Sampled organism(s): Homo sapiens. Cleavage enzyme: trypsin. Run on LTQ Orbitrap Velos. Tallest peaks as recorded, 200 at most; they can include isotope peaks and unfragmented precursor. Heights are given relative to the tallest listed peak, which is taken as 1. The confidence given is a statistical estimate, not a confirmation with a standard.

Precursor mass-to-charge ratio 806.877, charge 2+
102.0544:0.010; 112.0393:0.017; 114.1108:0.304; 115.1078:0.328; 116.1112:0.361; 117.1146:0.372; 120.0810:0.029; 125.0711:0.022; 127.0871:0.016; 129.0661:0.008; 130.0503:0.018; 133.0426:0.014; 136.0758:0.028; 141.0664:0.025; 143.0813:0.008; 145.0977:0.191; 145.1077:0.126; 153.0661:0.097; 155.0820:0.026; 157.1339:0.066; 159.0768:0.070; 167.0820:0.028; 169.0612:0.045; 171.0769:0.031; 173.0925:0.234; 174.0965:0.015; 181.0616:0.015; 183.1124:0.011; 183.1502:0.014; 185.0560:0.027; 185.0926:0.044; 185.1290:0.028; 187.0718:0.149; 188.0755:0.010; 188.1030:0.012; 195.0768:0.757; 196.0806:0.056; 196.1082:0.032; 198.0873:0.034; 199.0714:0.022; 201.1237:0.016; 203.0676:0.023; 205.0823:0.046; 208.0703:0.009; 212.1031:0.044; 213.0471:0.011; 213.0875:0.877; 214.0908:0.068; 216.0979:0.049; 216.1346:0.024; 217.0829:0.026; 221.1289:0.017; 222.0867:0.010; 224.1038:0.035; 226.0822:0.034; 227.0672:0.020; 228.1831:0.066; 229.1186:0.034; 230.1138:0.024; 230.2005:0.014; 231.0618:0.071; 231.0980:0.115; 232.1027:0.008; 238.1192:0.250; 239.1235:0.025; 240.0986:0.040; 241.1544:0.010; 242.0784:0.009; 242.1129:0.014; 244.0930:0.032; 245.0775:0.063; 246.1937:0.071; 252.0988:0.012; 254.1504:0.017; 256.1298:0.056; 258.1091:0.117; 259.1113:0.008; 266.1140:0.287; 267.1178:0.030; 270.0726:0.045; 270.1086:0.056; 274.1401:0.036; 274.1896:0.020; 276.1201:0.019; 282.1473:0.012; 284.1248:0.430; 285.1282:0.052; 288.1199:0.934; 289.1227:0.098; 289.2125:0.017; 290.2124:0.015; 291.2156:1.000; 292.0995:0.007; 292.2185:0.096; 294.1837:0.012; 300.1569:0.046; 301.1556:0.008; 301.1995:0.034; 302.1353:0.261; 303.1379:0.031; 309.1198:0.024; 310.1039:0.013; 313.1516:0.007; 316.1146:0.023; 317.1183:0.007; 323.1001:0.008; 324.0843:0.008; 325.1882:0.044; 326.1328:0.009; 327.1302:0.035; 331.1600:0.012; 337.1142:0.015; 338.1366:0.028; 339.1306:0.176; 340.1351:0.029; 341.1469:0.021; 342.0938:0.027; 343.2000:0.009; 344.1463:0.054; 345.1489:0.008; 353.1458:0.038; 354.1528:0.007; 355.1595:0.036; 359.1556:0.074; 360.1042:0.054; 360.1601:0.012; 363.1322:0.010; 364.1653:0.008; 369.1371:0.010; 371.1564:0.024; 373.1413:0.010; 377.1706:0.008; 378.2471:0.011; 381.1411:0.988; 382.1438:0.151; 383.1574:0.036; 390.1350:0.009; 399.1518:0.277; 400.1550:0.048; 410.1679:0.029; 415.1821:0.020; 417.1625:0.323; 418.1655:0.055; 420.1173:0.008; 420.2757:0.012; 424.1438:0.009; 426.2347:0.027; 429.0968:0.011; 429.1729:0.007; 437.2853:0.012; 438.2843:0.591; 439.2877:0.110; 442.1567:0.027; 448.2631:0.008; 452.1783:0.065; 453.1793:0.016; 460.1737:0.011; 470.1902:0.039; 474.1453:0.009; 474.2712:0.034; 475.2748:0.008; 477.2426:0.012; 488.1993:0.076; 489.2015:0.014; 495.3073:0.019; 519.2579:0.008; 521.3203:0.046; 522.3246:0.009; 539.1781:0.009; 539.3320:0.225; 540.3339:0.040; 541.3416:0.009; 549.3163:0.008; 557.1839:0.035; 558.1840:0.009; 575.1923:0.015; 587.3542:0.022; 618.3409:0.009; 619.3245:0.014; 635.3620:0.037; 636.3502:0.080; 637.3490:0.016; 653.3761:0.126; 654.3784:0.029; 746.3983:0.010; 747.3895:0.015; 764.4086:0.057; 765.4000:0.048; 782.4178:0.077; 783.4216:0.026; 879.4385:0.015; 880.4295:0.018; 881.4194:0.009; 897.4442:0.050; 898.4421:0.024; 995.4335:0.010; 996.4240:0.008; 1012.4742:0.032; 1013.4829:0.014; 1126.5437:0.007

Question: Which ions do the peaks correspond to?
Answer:
a1	102.0544
reporter	114.1108
reporter	115.1078
reporter	116.1112
reporter	117.1146
F immonium	120.0810
b1	130.0503
int. TA-CO	145.0977
int. TA-H2O	155.0820
int. AL-CO	157.1339
int. AD-CO	159.0768
int. TA	173.0925
int. TA 13C	174.0965
int. AL	185.1290
int. AD	187.0718
int. AD 13C	188.0755
int. NT-CO	188.1030
int. NT-H2O	198.0873
int. LD-CO	201.1237
int. DD-CO	203.0676
b2-H2O	213.0875
b2-H2O 13C	214.0908
int. NT	216.0979
int. DE-CO	217.0829
int. EN-H2O	226.0822
int. DE-H2O	227.0672
int. LD	229.1186
int. DD	231.0618
b2	231.0980
b2 13C	232.1027
int. EN	244.0930
int. DE	245.0775
int. ADA	258.1091
int. ADA 13C	259.1113
int. TAD-H2O	270.1086
a3	274.1401
y1-NH3	274.1896
b3-H2O	284.1248
b3-H2O 13C	285.1282
int. TAD	288.1199
int. TAD 13C	289.1227
y1	291.2156
y1 13C	292.2185
int. DAL	300.1569
b3	302.1353
b3 13C	303.1379
int. DDE-H2O	342.0938
int. LDD	344.1463
int. LDD 13C	345.1489
int. TADA	359.1556
int. DDE	360.1042
int. TADA 13C	360.1601
b4-H2O	399.1518
b4-H2O 13C	400.1550
int. DALD	415.1821
b4	417.1625
b4 13C	418.1655
y2-H2O	420.2757
y2	438.2843
y2 13C	439.2877
b5-H2O	470.1902
int. DDEN	474.1453
b5	488.1993
b5 13C	489.2015
y3-H2O	521.3203
y3-H2O 13C	522.3246
y3	539.3320
y3 13C	540.3339
y3 13C2	541.3416
y4-H2O	635.3620
y4-NH3	636.3502
y4-NH3 13C	637.3490
y4	653.3761
y4 13C	654.3784
y5-H2O	764.4086
y5	782.4178
y5 13C	783.4216
y6-H2O	879.4385
y6	897.4442
y6 13C	898.4421
y7	1012.4742
y7 13C	1013.4829

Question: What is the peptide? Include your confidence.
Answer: (+42.01)-STADALDDENTFK(+144.10) (0.99)

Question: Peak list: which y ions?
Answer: y1, y2, y3, y4, y5, y6 and y7.

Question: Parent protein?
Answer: Double-strand break repair protein MRE11 (MRE11, P49959), residues 2 to 14.